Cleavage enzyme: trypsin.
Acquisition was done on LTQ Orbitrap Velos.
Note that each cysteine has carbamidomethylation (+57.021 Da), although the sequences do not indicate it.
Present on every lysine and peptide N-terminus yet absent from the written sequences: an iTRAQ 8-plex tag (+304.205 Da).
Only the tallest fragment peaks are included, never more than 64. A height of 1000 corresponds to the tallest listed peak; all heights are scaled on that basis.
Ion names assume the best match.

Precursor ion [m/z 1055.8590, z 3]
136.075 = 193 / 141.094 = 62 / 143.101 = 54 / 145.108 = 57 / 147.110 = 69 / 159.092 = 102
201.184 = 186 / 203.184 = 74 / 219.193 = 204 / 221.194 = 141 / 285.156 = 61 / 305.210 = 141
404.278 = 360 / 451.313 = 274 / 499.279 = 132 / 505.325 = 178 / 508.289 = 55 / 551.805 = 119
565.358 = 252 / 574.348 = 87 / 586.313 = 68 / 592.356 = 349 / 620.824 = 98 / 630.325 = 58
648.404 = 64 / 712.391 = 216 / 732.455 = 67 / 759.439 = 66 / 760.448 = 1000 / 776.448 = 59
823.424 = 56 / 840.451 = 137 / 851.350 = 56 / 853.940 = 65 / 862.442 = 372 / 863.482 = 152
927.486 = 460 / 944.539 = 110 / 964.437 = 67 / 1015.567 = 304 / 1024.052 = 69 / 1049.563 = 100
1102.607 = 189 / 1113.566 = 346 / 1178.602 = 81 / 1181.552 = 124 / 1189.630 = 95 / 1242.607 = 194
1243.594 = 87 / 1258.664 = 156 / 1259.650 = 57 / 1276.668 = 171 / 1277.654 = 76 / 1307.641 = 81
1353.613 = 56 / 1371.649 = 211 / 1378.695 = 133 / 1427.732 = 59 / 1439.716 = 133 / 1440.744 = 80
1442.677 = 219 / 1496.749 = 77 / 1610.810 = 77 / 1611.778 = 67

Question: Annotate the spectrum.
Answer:
- b5, 760.448
- y5, 927.486
- b1, 404.278
- b3, 592.356
- y6, 1113.566
- b8, 1015.567
- y1, 451.313
- y2, 565.358
- y9, 1442.677
- y3, 712.391
- y8, 1371.649
- y7, 1242.607
- Imm-Y, 136.075
- b9, 1102.607
- b2, 505.325
- b11, 1276.668
- b11-H2O, 1258.664
- y5-CH4SO, 863.482
- whole tag, 305.210
- y4, 840.451
- b12, 1439.716
- b7, 944.539
- Imm-W, 159.092
- y6-CH4SO, 1049.563
- b10, 1189.630
- b3-H2O, 574.348
- y7-CH4SO, 1178.602
- y8-CH4SO, 1307.641
- b13, 1496.749
- b14, 1610.810
- a5, 732.455
- int. GNL, 285.156
- y4-CH4SO, 776.448
- y4-NH3, 823.424

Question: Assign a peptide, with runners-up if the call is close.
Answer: VTSPAPSASSSYGNLAEEWSQM[Oxidation]NK
Confidence in the match: 99%
Other candidates: none in contention